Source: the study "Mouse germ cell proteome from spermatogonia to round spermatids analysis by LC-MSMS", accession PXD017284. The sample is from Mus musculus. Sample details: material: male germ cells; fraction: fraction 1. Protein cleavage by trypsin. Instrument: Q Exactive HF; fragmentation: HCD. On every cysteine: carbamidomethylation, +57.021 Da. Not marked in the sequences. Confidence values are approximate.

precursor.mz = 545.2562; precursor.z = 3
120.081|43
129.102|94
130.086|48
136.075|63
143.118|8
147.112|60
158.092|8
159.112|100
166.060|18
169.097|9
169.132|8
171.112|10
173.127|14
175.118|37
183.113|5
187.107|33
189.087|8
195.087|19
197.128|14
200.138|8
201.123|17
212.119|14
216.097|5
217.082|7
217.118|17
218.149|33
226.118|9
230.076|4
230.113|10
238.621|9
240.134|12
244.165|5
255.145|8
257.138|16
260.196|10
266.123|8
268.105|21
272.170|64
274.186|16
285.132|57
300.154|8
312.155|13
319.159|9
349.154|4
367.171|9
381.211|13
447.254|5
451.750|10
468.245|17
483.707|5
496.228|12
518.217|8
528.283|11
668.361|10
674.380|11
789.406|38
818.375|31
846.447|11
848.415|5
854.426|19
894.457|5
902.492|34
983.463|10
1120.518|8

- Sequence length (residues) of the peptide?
  Its length is 14 residues.

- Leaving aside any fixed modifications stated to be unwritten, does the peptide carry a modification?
  No, nothing to report.

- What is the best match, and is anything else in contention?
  {"FHTQHEGESLSYAK": 0.99}

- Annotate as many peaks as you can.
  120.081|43 imm. F
129.102|94 y1-H2O+
130.086|48 y1-NH3+
136.075|63 imm. Y
143.118|8 n/a
147.112|60 y1+
158.092|8 n/a
159.112|100 n/a
166.060|18 n/a
169.097|9 n/a
169.132|8 n/a
171.112|10 n/a
173.127|14 n/a
175.118|37 n/a
183.113|5 n/a
187.107|33 n/a
189.087|8 n/a
195.087|19 n/a
197.128|14 n/a
200.138|8 y2-H2O+
201.123|17 y2-NH3+
212.119|14 n/a
216.097|5 n/a
217.082|7 n/a
217.118|17 n/a
218.149|33 y2+
226.118|9 n/a
230.076|4 n/a
230.113|10 n/a
238.621|9 n/a
240.134|12 n/a
244.165|5 n/a
255.145|8 n/a
257.138|16 a2+
260.196|10 n/a
266.123|8 n/a
268.105|21 n/a
272.170|64 n/a
274.186|16 n/a
285.132|57 b2+
300.154|8 n/a
312.155|13 n/a
319.159|9 n/a
349.154|4 n/a
367.171|9 int(HTQ)
381.211|13 y3+
447.254|5 n/a
451.750|10 n/a
468.245|17 y4+
483.707|5 b8++
496.228|12 b4-H2O+
518.217|8 b9-H2O++
528.283|11 n/a
668.361|10 y6+
674.380|11 n/a
789.406|38 n/a
818.375|31 n/a
846.447|11 n/a
848.415|5 n/a
854.426|19 y8+
894.457|5 n/a
902.492|34 n/a
983.463|10 y9+
1120.518|8 y10+

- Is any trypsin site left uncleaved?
  Zero missed sites.

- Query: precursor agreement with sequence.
  Calc. m/z 545.2584, error -4.0 ppm.